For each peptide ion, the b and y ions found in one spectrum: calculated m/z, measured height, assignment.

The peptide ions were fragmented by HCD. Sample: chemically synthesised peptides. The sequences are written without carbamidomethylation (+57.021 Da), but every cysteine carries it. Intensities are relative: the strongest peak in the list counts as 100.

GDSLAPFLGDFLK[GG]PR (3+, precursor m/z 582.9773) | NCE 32
(946.510, 100) (y_7)
(652.362, 88) (y_10++)
(272.172, 68) (y_2)
(1059.595, 59) (y_8)
(514.310, 53) (y_3)
(627.394, 39) (y_4)
(774.462, 36) (y_5)
(260.088, 35) (b_3)
(687.880, 30) (y_11++)
(1206.663, 21) (y_9)
(889.489, 20) (y_6)
(173.056, 19) (b_2)
(444.209, 11) (b_5)
(373.172, 8) (b_4)
(603.835, 7) (y_9++)
(175.119, 5) (y_1)
(387.735, 5) (y_5++)
(1303.716, 5) (y_10)
(314.200, 4) (y_4++)
(257.658, 2) (y_3++)
(473.759, 2) (y_7++)

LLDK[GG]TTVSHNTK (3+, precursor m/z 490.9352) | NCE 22
(622.815, 100) (y_10++)
(679.357, 55) (y_11++)
(586.294, 17) (y_5)
(227.175, 15) (b_2)
(565.302, 9) (y_9++)
(685.363, 6) (y_6)
(786.436, 6) (b_6)
(293.651, 4) (y_5++)
(499.262, 4) (y_4)
(342.202, 3) (b_3)
(343.185, 3) (y_6++)
(362.203, 3) (y_3)
(393.709, 3) (y_7++)
(147.113, 2) (y_1)
(444.233, 2) (y_8++)
(887.458, 2) (y_8)

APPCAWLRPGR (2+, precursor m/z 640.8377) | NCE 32
(605.319, 100) (y_10++)
(556.793, 41) (y_9++)
(175.119, 35) (y_1)
(169.097, 31) (b_2)
(1112.578, 30) (y_9)
(329.193, 24) (y_3)
(952.482, 10) (b_8)
(1015.525, 10) (y_8)
(426.181, 6) (b_4)
(485.294, 5) (y_4)
(428.251, 4) (y_7++)
(497.218, 4) (b_5)
(683.297, 4) (b_6)
(784.458, 4) (y_6)
(855.495, 4) (y_7)
(508.266, 3) (y_8++)
(598.378, 3) (y_5)
(266.150, 2) (b_3)
(796.381, 2) (b_7)

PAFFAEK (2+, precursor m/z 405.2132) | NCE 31
(712.366, 100) (y_6)
(641.329, 78) (y_5)
(169.097, 67) (b_2)
(347.193, 46) (y_3)
(494.261, 44) (y_4)
(147.113, 43) (y_1)
(276.155, 28) (y_2)
(316.166, 26) (b_3)
(463.234, 12) (b_4)
(534.271, 8) (b_5)
(663.314, 3) (b_6)

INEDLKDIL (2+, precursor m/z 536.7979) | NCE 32
(132.102, 100) (y_1)
(828.410, 75) (b_7)
(245.186, 47) (y_2)
(228.134, 46) (b_2)
(959.504, 41) (y_8)
(488.308, 30) (y_4)
(941.494, 25) (b_8)
(845.461, 22) (y_7)
(601.392, 21) (y_5)
(716.419, 20) (y_6)
(472.204, 12) (b_4)